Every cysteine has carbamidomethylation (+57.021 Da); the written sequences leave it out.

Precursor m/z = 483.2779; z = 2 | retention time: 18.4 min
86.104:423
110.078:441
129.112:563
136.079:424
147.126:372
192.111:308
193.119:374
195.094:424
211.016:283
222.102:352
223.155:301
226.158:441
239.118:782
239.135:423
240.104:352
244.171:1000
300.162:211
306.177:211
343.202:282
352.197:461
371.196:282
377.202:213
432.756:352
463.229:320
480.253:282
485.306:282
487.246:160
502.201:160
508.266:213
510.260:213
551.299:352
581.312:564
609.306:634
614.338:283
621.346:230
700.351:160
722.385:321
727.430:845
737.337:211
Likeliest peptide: THLEGALPK, probability 99%
Formula: C43H72N12O13
Bond coverage: 6 of 8
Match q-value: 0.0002
Ion assignments: 485.306 is y5, 727.430 is y7, 432.756 is y8^2+, 239.118 is b2, 352.197 is b3, 609.306 is b6, 722.385 is b7, 463.229 is b4-H2O, 371.196 is internal LEGA

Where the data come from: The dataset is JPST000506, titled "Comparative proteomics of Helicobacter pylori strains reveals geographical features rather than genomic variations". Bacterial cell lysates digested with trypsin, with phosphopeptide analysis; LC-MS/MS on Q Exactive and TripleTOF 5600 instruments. Sample conditions: organism: Helicobacter pylori. Protein digestion was performed with trypsin.